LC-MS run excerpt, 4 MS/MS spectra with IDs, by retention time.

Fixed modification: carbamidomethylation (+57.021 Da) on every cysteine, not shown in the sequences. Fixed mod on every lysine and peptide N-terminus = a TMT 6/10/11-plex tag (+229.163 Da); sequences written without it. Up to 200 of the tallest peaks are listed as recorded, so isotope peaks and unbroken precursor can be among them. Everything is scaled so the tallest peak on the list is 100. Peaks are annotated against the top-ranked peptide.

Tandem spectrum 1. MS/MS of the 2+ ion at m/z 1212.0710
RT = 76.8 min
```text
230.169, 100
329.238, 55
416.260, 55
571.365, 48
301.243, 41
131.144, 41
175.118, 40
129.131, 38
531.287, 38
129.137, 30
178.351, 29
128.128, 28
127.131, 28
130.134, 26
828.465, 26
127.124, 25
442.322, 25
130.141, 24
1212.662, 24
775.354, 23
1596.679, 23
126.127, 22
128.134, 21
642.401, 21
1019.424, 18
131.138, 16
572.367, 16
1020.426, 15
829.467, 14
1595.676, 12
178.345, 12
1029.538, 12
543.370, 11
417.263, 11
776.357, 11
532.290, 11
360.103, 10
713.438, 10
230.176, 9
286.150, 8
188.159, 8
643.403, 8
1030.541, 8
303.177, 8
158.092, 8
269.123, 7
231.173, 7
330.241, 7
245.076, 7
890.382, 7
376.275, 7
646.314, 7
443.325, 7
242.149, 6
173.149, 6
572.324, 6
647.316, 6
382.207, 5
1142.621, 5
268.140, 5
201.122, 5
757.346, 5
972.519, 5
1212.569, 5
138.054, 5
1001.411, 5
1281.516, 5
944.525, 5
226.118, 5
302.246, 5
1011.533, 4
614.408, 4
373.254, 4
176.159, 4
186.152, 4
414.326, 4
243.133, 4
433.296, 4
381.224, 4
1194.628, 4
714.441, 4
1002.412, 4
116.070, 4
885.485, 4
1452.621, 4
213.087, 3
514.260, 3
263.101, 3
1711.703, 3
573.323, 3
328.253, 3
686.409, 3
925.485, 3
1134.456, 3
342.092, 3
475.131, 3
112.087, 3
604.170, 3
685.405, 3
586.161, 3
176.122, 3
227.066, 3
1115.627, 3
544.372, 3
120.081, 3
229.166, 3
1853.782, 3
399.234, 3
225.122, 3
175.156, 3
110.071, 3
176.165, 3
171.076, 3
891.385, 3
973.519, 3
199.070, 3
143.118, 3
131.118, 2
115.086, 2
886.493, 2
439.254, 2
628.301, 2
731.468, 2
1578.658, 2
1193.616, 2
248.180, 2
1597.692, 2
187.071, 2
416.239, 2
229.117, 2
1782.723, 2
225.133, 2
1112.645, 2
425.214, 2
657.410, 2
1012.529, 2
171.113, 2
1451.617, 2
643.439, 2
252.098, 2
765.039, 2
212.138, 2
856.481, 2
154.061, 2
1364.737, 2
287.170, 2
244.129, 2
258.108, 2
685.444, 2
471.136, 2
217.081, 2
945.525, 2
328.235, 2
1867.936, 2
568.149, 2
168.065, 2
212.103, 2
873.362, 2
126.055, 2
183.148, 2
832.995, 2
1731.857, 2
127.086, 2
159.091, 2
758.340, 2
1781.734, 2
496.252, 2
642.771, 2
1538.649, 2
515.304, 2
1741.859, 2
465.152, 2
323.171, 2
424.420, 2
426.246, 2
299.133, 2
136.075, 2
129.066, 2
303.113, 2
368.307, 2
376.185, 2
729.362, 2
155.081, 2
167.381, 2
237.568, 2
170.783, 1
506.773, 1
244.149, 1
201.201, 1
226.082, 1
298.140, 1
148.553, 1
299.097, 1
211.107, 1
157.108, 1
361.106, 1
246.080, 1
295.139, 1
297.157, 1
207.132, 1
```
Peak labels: y1 +R 175.12; y2 +Q 303.18; y3 +L 416.26; y4 +D 531.29; y5 +D 646.31; y6 +E 775.35; y7 +D 890.38; y8 +E 1019.42; y9 +D 1134.46; y10 +F 1281.52; y12 +GI 1451.62; y13 +S 1538.65; y14 +G 1595.68; y16 +AD 1781.73; b1 +V 329.24; b2 +L 442.32; b3 +E 571.37; b4 +A 642.40; b5 +A 713.44; b6 +D 828.47; b7 +G 885.49; b8 +S 972.52; b9 +G 1029.54; b10 +I 1142.62; y1-H2O 157.11; y1-NH3 158.09; y2-NH3 286.15; y3-NH3 399.23; y4-NH3 514.26; y5-H2O 628.30; y6-H2O 757.35; y7-NH3 873.36; y8-H2O 1001.41; y14-NH3 1578.66; b9-H2O 1011.53; a1 301.24; a2 414.33; a3 543.37; a4 614.41; a5 685.44; a8 944.53; int. GI-CO 143.12; int. GI 171.11; int. AD 187.07; int. DL-CO 201.12; int. DE-CO 217.08; int. LE-H2O 225.12; int. DE-H2O 227.07; int. DL 229.12; int. LQ 242.15; int. LE 243.13; int. DE 245.08; int. AAD 258.11; int. FD 263.10; int. DED-H2O 342.09; int. DED 360.10; int. IFD 376.19; int. DEDD 475.13; imm(R-NH3) 112.09; imm(F) 120.08; cleaved tag 230.17; reporter ion 126.13; reporter ion 127.12; reporter ion 127.13; reporter ion 128.13; reporter ion 128.13; reporter ion 129.13; reporter ion 129.14; reporter ion 130.13; reporter ion 130.14; reporter ion 131.14; reporter ion 131.14; y1+i 176.12; cleaved tag+i 231.17; int. DE+i 246.08; a1+i 302.25; b1+i 330.24; int. DED+i 361.11; y3+i 417.26; b2+i 443.33; y4+i 532.29; a3+i 544.37; b3+i 572.37; b4+i 643.40; y5+i 647.32; b5+i 714.44; y6+i 776.36; b6+i 829.47; b7+i 886.49; y7+i 891.39; a8+i 945.53; b8+i 973.52; y8-H2O+i 1002.41; b9-H2O+i 1012.53; y8+i 1020.43; b9+i 1030.54; y12+i 1452.62; y14+i 1596.68; y14+2i 1597.69; y16+i 1782.72
Peptide call: VLEAADGSGIFDEDEDDLQR
How sure: secure, 99%
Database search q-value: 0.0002
Precursor neutral mass: 2422.127 Da
Order taken from the database: none

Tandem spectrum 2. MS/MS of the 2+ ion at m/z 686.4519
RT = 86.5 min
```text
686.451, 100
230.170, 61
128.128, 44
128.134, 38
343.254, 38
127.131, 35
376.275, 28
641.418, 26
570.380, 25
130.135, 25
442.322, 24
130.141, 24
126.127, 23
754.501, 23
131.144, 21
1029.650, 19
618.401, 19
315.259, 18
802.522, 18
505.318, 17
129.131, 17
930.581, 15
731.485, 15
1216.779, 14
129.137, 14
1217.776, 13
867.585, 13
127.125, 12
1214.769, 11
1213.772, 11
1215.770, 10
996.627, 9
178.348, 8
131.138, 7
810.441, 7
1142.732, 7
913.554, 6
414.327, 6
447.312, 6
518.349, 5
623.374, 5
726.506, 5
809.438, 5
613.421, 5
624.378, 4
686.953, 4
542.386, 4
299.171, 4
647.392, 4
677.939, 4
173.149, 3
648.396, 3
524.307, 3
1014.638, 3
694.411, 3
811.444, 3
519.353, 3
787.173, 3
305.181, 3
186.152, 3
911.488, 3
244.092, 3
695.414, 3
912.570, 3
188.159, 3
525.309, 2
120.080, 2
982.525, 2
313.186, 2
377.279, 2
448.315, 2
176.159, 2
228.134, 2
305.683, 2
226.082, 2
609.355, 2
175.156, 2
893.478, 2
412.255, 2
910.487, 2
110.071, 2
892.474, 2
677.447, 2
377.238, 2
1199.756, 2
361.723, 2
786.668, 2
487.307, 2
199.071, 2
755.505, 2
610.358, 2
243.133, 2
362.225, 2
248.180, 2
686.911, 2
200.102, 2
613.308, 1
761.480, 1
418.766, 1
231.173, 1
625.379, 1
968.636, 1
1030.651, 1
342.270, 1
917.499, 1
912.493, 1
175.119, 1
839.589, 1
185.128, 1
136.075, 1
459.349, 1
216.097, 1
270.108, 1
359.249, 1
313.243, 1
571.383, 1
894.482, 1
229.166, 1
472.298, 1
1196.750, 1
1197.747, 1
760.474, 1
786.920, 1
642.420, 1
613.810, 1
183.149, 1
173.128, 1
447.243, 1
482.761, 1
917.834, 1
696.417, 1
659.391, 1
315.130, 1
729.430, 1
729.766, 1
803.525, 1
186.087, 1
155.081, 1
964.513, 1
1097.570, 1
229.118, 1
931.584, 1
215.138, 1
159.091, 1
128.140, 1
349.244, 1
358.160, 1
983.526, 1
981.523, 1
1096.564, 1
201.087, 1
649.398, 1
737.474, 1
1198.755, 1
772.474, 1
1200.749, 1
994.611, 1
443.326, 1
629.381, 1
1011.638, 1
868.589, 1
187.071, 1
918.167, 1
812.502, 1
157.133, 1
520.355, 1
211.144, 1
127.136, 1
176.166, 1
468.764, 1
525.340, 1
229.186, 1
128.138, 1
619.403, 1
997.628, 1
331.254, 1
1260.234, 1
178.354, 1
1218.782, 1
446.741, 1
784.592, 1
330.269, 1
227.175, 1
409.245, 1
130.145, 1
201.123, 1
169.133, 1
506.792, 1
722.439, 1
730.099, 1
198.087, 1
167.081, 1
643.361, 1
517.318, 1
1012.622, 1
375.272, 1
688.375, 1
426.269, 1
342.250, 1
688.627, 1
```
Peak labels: y1 +K 376.28; y2 +E 505.32; y3 +L 618.40; y4 +L 731.49; y5 +A 802.52; y6 +Q 930.58; y7 +V 1029.65; b1 +L 343.25; b2 +V 442.32; b3 +Q 570.38; b4 +A 641.42; b5 +L 754.50; b6 +L 867.59; b7 +E 996.63; y1-NH3 359.25; y2-H2O 487.31; y6-H2O 912.57; y6-NH3 913.55; y7-H2O 1011.64; y7-NH3 1012.62; b5-NH3 737.47; a1 315.26; a2 414.33; a3 542.39; a4 613.42; a5 726.51; a6 839.59; a7 968.64; precursor-H2O(2+) 677.45; precursor-NH3(2+) 677.94; precursor(2+) 686.45; int. AL-CO 157.13; int. AL 185.13; int. QA 200.10; int. LE-CO 215.14; int. LL 227.18; int. VQ 228.13; int. LE 243.13; int. VQA 299.17; int. QAL 313.19; int. VQAL 412.26; int. QALL 426.27; cleaved tag 230.17; reporter ion 126.13; reporter ion 127.13; reporter ion 127.13; reporter ion 127.14; reporter ion 128.13; reporter ion 128.13; reporter ion 128.14; reporter ion 128.14; reporter ion 129.13; reporter ion 129.14; reporter ion 130.14; reporter ion 130.14; reporter ion 130.15; reporter ion 131.14; reporter ion 131.14; cleaved tag+i 231.17; y1+i 377.28; b2+i 443.33; b3+i 571.38; y3+i 619.40; b4+i 642.42; precursor(2+)+i 686.95; b5+i 755.51; y5+i 803.53; b6+i 868.59; y6+i 931.58; b7+i 997.63; y7+i 1030.65
Peptide call: LVQALLEK
How sure: secure, 99%
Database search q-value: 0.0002
Precursor neutral mass: 1370.889 Da
Order taken from the database: none
Likely co-fragmented peptide: FFVADTANEALEAAK, charge 3, m/z 685.71; its peaks: y2 447.31; y3 518.35; b2 524.31; b3 623.37; y4 647.39; b4 694.41; y5 760.47; b5 809.44; b6 910.49; b7 981.52

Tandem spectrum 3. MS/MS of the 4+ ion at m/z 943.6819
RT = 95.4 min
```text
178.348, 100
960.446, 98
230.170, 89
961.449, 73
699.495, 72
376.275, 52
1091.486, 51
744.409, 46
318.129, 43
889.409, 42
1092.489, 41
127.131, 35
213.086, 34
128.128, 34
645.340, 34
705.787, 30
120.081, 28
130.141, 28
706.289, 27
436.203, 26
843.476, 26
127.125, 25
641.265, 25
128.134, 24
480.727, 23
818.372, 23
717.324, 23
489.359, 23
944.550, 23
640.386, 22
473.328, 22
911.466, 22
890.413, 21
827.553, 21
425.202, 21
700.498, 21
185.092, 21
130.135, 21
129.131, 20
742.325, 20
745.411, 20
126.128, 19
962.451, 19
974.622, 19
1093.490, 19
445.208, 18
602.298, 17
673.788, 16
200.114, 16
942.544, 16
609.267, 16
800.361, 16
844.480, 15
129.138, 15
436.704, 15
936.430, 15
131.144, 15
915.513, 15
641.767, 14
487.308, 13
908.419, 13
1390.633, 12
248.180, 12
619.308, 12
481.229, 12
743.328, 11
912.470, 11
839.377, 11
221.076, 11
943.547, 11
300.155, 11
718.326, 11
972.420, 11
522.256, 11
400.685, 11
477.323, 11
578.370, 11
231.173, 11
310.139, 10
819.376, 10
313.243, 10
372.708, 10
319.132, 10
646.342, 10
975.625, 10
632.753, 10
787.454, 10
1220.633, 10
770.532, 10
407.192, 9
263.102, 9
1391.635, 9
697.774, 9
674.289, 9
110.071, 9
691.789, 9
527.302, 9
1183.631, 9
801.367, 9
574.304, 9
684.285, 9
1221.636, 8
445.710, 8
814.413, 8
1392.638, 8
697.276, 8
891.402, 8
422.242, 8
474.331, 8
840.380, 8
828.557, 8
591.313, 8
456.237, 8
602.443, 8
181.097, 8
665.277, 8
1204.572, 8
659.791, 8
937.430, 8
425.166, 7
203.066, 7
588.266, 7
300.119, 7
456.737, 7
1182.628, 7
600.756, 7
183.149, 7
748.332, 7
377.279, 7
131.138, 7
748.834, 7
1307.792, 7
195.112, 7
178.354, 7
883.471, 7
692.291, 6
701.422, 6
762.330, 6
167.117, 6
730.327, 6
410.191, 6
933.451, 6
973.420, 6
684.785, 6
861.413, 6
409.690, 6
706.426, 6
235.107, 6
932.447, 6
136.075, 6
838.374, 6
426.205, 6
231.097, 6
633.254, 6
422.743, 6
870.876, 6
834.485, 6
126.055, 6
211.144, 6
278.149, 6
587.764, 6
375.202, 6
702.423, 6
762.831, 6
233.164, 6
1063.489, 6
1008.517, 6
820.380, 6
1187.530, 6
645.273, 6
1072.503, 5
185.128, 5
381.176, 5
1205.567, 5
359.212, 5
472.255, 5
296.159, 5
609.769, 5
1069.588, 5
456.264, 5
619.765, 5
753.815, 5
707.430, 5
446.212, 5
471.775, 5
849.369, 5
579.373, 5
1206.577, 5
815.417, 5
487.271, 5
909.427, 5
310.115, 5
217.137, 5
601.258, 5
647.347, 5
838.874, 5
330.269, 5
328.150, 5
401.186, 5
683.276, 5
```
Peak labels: y2 +DS 221.08; y3 +P 318.13; y6 +PTE 645.27; y7 +P 742.33; y8 +P 839.38; y9 +P 936.43; b1 +E 359.21; b2 +Q 487.27; b3 +D 602.30; b4 +D 717.32; b5 +T 818.37; b6 +A 889.41; b7 +A 960.45; b8 +M 1091.49; b9 +L 1204.57; b11 +AD 1390.63; y2-H2O 203.07; y3-H2O 300.12; b5-H2O 800.36; a3 574.30; a6 861.41; a7 932.45; a8 1063.49; int. PPT-H2O 278.15; int. PPT 296.16; int. LAD 300.16; int. PPD 310.14; int. PTE 328.15; int. PPDD 425.17; int. PPTE 425.20; int. PPPTE 522.26; int. PPPPTE 619.31; int. PDDEK 814.41; int. PPDDEK 911.47; imm(F) 120.08; cleaved tag 230.17; reporter ion 126.13; reporter ion 127.13; reporter ion 127.13; reporter ion 128.13; reporter ion 128.13; reporter ion 129.13; reporter ion 129.14; reporter ion 130.14; reporter ion 130.14; reporter ion 131.14; reporter ion 131.14; cleaved tag+i 231.17; y3+i 319.13; int. PPTE+i 426.21; b4+i 718.33; y7+i 743.33; b5-H2O+i 801.37; int. PDDEK+i 815.42; b5+i 819.38; b5+2i 820.38; y8+i 840.38; b6+i 890.41; int. PPDDEK+i 912.47; a7+i 933.45; y9+i 937.43; b7+i 961.45; b7+2i 962.45; b8+i 1092.49; b8+2i 1093.49; b9+i 1205.57; b9+2i 1206.58; b11+i 1391.64; b11+2i 1392.64
Peptide call: EQDDTAAMLADFIDCPPDDEKPPPPTEPDS
How sure: probable, 90%
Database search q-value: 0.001
Precursor neutral mass: 3770.698 Da
Order taken from the database: A10-D11, F12-K21, P25-E27, D29-S30

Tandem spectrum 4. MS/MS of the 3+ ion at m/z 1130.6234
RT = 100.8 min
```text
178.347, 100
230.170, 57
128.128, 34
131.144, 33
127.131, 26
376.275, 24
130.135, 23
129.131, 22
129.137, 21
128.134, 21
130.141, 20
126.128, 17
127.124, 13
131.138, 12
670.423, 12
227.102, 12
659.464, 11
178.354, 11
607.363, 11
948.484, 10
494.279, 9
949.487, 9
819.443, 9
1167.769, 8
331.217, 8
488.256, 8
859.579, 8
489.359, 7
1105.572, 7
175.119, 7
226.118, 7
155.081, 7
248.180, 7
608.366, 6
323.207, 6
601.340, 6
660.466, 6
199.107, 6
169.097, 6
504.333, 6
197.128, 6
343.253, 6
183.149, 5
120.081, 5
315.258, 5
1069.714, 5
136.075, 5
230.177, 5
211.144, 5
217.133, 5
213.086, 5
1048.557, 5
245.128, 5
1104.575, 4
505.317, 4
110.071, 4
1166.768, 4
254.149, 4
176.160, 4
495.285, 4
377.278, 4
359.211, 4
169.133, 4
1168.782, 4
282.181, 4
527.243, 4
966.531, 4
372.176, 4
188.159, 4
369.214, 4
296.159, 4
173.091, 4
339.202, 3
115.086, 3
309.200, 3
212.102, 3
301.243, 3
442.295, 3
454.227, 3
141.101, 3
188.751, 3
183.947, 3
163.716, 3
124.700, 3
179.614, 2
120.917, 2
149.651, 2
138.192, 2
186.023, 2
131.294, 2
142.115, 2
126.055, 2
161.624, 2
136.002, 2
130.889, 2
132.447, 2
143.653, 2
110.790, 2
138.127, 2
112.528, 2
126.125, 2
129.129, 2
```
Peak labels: y1 +K 376.28; y2 +L 489.36; y4 +GL 659.46; y6 +TV 859.58; y8 +PL 1069.71; y9 +P 1166.77; b1 +T 331.22; b2 +Y 494.28; b3 +L 607.36; b5 +PD 819.44; b6 +E 948.48; b8 +VG 1104.58; int. PGA 226.12; int. VGP 254.15; int. PPT 296.16; imm(F) 120.08; imm(Y) 136.08; cleaved tag 230.17; reporter ion 126.13; reporter ion 126.13; reporter ion 127.12; reporter ion 127.13; reporter ion 128.13; reporter ion 128.13; reporter ion 129.13; reporter ion 129.13; reporter ion 129.14; reporter ion 130.14; reporter ion 130.14; reporter ion 131.14; reporter ion 131.14; y1+i 377.28; b2+i 495.29; b3+i 608.37; y4+i 660.47; b6+i 949.49
Peptide call: TYLPDEVGPPTPFPEPGAEPPLTVGLLK
How sure: probable, 90%
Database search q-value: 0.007
Precursor neutral mass: 3388.848 Da
Order taken from the database: P4-D5, V7-G8, P9-E19, P21-L22, T23-V24, G25-L26

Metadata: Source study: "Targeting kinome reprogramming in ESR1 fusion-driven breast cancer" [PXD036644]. Organisms in this study: Homo sapiens and Mus musculus. The sample: material: patient-derived xenograft tumor; clinical group: ER-positive breast cancer; fraction: 05. Digestion protease: trypsin. Instrument: LTQ Orbitrap; fragmentation: HCD.